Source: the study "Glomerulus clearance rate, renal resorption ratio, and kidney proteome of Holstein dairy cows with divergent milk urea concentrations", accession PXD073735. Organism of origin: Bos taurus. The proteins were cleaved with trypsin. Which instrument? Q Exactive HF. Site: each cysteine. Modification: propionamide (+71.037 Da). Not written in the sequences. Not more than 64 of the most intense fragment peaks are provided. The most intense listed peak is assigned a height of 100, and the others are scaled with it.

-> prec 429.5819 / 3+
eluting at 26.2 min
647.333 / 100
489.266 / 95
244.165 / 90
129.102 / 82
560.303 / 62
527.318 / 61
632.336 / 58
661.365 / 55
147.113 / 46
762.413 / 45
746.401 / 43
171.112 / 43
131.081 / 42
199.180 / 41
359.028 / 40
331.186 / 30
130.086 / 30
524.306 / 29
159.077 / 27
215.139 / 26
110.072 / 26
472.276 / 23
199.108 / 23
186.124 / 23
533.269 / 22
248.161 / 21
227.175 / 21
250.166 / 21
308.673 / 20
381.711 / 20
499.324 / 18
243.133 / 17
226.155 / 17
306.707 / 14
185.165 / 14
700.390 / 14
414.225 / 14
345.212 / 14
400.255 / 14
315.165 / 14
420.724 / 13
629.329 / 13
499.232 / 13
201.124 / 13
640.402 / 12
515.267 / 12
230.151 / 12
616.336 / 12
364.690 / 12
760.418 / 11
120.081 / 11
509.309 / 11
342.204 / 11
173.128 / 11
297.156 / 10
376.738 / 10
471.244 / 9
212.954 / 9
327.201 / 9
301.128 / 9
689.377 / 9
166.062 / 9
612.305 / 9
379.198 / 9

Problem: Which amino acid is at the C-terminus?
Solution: Lysine, symbol K.

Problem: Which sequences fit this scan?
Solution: GKEIVLSAGSTPK
Conf.: 99%
Alternative assignments: none

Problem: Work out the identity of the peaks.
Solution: 129.102 y1-H2O, 130.086 y1-NH3, 147.113 y1, 186.124 b2, 226.155 y2-H2O, 244.165 y2, 297.156 b3-H2O, 315.165 b3, 327.201 y3-H2O, 342.204 internal-EIV, 345.212 y3, 489.266 y5, 499.324 a5, 509.309 b5-H2O, 527.318 b5, 560.303 y6, 629.329 y7-H2O, 640.402 b6, 647.333 y7, 760.418 y8

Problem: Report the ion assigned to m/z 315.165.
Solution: The peak at m/z 315.165 belongs to b3, i.e. the first 3 residues (GKE), charge 1+.

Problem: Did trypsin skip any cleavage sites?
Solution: 1; cleavage was missed after K2.

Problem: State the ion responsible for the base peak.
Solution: That's y7 at m/z 647.333, in other words the last 7 residues (SAGSTPK), charge 1+.

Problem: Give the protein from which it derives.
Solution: Cytoplasmic dynein 1 heavy chain 1 (DYNC1H1, E1BDX8), residues 3936 to 3948.